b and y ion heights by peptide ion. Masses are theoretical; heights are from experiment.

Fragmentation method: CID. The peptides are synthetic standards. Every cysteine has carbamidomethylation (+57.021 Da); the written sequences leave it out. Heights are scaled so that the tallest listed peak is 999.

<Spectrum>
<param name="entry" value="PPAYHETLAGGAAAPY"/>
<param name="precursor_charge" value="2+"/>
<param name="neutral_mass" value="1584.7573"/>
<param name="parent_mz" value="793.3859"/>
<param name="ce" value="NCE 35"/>
<MZ>279.134 350.171 547.767 566.272 583.285 606.288 618.804 654.323 677.325 695.315 702.849 909.446 980.484 1037.505 1094.526 1165.564 1236.601 1307.638</MZ>
<intensity>380 50 40 10 220 20 579 569 30 20 50 60 70 20 20 60 150 999</intensity>
<label>"y2" "y3" "b11^2" "b5" "b12^2" "y7" "b13^2" "b14^2" "y8" "b6" "b15^2" "b8" "b9" "b10" "b11" "b12" "b13" "b14"</label>
</Spectrum>

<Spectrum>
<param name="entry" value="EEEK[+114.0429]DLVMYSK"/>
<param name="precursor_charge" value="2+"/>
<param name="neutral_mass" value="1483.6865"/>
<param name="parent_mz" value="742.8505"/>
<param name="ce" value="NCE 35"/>
<MZ>234.145 388.135 397.208 479.230 528.249 549.287 613.808 626.282 627.317 630.273 669.798 678.329 855.428 858.384 957.452 1088.493 1097.566 1226.609 1251.556 1338.588 1355.651</MZ>
<intensity>160 30 400 10 999 160 220 10 340 30 70 40 440 40 160 90 100 40 110 30 10</intensity>
<label>"y2" "b3" "y3" "b7^2" "y4" "y8^2" "y9^2" "b9^2" "y5" "b4" "b10^2" "y10^2" "y7" "b6" "b7" "b8" "y8" "y9" "b9" "b10" "y10"</label>
</Spectrum>

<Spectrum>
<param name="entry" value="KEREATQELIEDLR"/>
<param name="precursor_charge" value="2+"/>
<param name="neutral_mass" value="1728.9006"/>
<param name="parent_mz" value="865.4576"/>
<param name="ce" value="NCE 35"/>
<MZ>288.203 403.230 414.246 532.273 543.289 599.825 614.326 645.357 715.373 721.860 736.889 758.441 778.402 801.410 843.432 887.483 972.474 1015.542 1085.559 1116.589 1187.627 1198.643 1316.669 1327.685 1442.712 1555.796</MZ>
<intensity>460 40 20 10 30 10 20 10 10 40 280 100 10 80 120 20 90 10 30 30 50 30 60 90 999 40</intensity>
<label>"y2" "y3" "b3" "y4" "b4" "b10^2" "b5" "y5" "b6" "b12^2" "y12^2" "y6" "b13^2" "y13^2" "b7" "y7" "b8" "y8" "b9" "y9" "y10" "b10" "y11" "b11" "b12" "b13"</label>
</Spectrum>

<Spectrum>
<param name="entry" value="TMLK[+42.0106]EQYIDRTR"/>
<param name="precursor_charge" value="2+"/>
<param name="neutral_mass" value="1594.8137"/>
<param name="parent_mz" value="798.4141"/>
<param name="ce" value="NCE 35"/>
<MZ>233.095 276.167 346.180 387.197 412.225 432.268 468.728 476.254 516.285 525.270 540.775 547.295 582.784 625.828 645.328 660.379 682.370 711.358 747.890 773.386 823.442 936.450 951.501 1049.534 1080.543 1164.561 1320.662 1421.709</MZ>
<intensity>30 240 50 10 30 999 40 200 140 20 50 40 60 100 120 70 180 20 80 110 40 190 140 120 120 220 100 120</intensity>
<label>"b2" "y2" "b3" "b6^2" "y6^2" "y3" "b7^2" "y7^2" "b4" "b8^2" "y8^2" "y4" "b9^2" "y9^2" "b5" "y5" "y10^2" "b11^2" "y11^2" "b6" "y6" "b7" "y7" "b8" "y8" "b9" "b10" "b11"</label>
</Spectrum>

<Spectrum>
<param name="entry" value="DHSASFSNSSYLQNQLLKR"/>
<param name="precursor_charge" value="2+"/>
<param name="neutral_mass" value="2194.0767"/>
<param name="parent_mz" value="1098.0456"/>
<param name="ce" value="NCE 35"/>
<MZ>411.162 416.298 498.194 529.382 592.236 645.263 657.441 732.295 771.484 833.858 846.338 892.968 899.542 928.487 933.370 972.003 1010.990 1012.626 1020.402 1040.532 1175.690 1183.465 1262.722 1296.549 1349.754 1424.608 1463.797 1550.828 1666.709 1697.897 1779.793 1784.929 1855.966 1892.877 1942.998</MZ>
<intensity>10 30 20 30 10 20 30 30 100 20 50 30 100 70 60 300 20 110 10 999 60 30 70 60 90 50 40 120 20 40 30 30 20 10 10</intensity>
<label>"b4" "y3" "b5" "y4" "b11^2" "b6" "y5" "b7" "y6" "b15^2" "b8" "y15^2" "y7" "y16^2" "b9" "y17^2" "b18^2" "y8" "b10" "y18^2" "y9" "b11" "y10" "b12" "y11" "b13" "y12" "y13" "b15" "y14" "b16" "y15" "y16" "b17" "y17"</label>
</Spectrum>

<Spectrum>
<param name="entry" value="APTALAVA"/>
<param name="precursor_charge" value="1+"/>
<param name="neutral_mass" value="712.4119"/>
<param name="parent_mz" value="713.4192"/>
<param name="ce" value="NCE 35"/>
<MZ>270.145 341.182 454.266 525.303 624.372 642.382</MZ>
<intensity>20 20 120 460 999 10</intensity>
<label>"b3" "b4" "b5" "b6" "b7" "y7"</label>
</Spectrum>

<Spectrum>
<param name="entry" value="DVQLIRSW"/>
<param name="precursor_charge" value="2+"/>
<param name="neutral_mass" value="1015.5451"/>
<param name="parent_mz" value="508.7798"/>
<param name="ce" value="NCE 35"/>
<MZ>205.097 215.103 281.161 292.129 343.161 401.732 406.735 448.230 451.266 456.245 561.314 569.329 674.398 725.430 802.457 812.462</MZ>
<intensity>280 230 10 430 470 999 50 759 30 559 799 440 609 490 380 460</intensity>
<label>"y1" "b2" "y4^2" "y2" "b3" "y6^2" "b7^2" "y3" "y7^2" "b4" "y4" "b5" "y5" "b6" "y6" "b7"</label>
</Spectrum>

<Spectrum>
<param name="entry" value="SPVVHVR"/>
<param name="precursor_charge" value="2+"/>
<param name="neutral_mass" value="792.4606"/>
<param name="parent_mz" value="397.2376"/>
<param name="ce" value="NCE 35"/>
<MZ>175.119 185.092 255.661 260.648 274.187 284.160 305.195 353.722 383.229 411.246 510.315 520.288 609.383 619.356</MZ>
<intensity>132 209 44 22 176 450 406 933 296 900 999 77 604 88</intensity>
<label>"y1" "b2" "y4^2" "b5^2" "y2" "b3" "y5^2" "y6^2" "b4" "y3" "y4" "b5" "y5" "b6"</label>
</Spectrum>

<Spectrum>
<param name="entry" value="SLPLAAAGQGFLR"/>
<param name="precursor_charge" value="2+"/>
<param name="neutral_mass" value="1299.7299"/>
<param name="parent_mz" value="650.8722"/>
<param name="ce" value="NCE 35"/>
<MZ>288.203 435.271 482.297 492.293 550.814 553.334 607.356 620.352 624.372 677.373 681.393 748.410 809.452 819.447 866.473 890.484 1013.541 1100.621 1126.625</MZ>
<intensity>30 40 50 90 999 50 20 50 120 240 30 100 60 110 30 40 30 30 40</intensity>
<label>"y2" "y3" "b5" "y4" "y11^2" "b6" "y12^2" "y5" "b7" "y6" "b8" "y7" "b9" "y8" "b10" "y9" "b11" "y11" "b12"</label>
</Spectrum>

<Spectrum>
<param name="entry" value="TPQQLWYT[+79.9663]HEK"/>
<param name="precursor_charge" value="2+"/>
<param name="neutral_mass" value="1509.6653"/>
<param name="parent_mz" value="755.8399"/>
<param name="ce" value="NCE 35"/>
<MZ>276.155 327.166 379.149 413.214 455.225 472.189 528.731 568.309 592.760 594.228 618.266 656.790 682.787 705.316 917.452 943.371 1056.455 1184.514 1235.525 1364.567</MZ>
<intensity>130 120 50 250 260 70 220 999 130 150 50 370 250 200 140 569 200 50 30 50</intensity>
<label>"y2" "b3" "y5^2" "y3" "b4" "y6^2" "y7^2" "b5" "y8^2" "y4" "b9^2" "y9^2" "b10^2" "y10^2" "b7" "y6" "y7" "y8" "b9" "b10"</label>
</Spectrum>

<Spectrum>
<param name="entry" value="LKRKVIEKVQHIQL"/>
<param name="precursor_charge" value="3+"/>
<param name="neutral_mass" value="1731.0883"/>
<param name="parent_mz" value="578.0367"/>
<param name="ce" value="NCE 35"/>
<MZ>242.186 260.160 369.771 373.245 433.266 434.292 497.788 498.340 510.303 526.382 547.874 554.330 603.864 611.903 625.451 638.362 667.911 680.433 737.430 738.535 801.004 810.009 865.525 867.577</MZ>
<intensity>106 53 32 21 21 43 117 85 32 21 96 43 21 32 21 21 32 340 999 53 106 21 11 32</intensity>
<label>"b2" "y2" "b6^2" "y3" "y7^2" "b7^2" "y8^2" "b8^2" "y4" "b4" "b9^2" "y9^2" "y10^2" "b10^2" "b5" "y5" "y11^2" "b11^2" "y6" "b6" "b13^2" "y13^2" "y7" "b7"</label>
</Spectrum>

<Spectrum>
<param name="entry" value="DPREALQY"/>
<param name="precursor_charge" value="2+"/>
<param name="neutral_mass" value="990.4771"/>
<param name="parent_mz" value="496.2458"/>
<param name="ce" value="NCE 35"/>
<MZ>182.081 213.087 310.140 341.680 369.188 390.206 405.709 423.224 438.732 569.268 682.352 779.405 810.410</MZ>
<intensity>310 50 150 60 30 90 999 50 190 90 280 20 589</intensity>
<label>"y1" "b2" "y2" "b6^2" "b3" "y6^2" "b7^2" "y3" "y7^2" "b5" "b6" "y6" "b7"</label>
</Spectrum>

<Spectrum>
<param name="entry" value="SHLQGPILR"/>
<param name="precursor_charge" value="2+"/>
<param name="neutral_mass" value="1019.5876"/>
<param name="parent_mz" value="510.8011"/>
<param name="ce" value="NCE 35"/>
<MZ>175.119 225.098 288.203 338.182 466.241 467.285 498.340 523.262 555.361 683.420 733.399 796.504 846.483</MZ>
<intensity>30 629 20 500 220 220 100 40 500 689 30 999 60</intensity>
<label>"y1" "b2" "y2" "b3" "b4" "y8^2" "y4" "b5" "y5" "y6" "b7" "y7" "b8"</label>
</Spectrum>